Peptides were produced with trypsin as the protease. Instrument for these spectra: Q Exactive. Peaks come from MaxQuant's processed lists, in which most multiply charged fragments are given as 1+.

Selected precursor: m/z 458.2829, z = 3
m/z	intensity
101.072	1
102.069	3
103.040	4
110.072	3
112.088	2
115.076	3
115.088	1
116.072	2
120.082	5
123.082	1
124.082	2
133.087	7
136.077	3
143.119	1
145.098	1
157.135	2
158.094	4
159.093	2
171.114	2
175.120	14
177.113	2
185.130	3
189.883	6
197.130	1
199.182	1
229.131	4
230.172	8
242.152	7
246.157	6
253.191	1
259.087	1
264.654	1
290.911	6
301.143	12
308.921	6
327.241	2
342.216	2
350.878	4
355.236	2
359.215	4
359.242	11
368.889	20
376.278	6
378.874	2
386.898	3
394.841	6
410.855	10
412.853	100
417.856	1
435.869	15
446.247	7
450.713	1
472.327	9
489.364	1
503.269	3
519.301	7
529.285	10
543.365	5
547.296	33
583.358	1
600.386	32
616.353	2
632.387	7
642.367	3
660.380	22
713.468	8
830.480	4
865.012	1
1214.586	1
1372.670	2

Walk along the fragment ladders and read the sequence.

From precursor m/z 458.2829 and charge 3+, the neutral mass comes to 1371.827 Da.

From a start of water plus a proton (19.018), the y ions read from the C-terminal end:
y1 175.120: +156.102 = R
y2 246.157: +71.037 = A
y3 359.242: +113.085 = L/I
y4 472.327: +113.085 = L/I
y5 543.365: +71.038 = A
y6 600.386: +57.021 = G
y7 713.468: +113.082 = L/I
What remains between the final y ion and the whole peptide (MH+)? 659.37 = a gap (residues unknown)

b series, read from the N-terminus, starting from a proton (1.007):
b1 359.215: +358.208 = E with the terminal +229.16
b2 446.247: +87.032 = S
b3 547.296: +101.049 = T
b4 660.380: +113.084 = L/I
b6 830.480: +170.100 = maybe A + V, or G + L/I; order not shown

[TMT6plex]-ESTLLGALLAR is the matched peptide, and its calculated mass is 1371.829 Da. The masses do not tell L from I, so that choice is not read from the ladders.

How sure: very strong
Explained peaks:
imm(R-NH3): 112.088
y1-NH3: 158.094
y1: 175.120
y2-NH3: 229.131
tag ion: 230.172
internal-LGA: 242.152
y2: 246.157
y3-NH3: 342.216
internal-LLGA: 355.236
b1: 359.215
y3: 359.242
b2: 446.247
y4: 472.327
a3: 519.301
b3-H2O: 529.285
y5: 543.365
b3: 547.296
y6-NH3: 583.358
y6: 600.386
a4: 632.387
b4-H2O: 642.367
b4: 660.380
y7: 713.468
b6: 830.480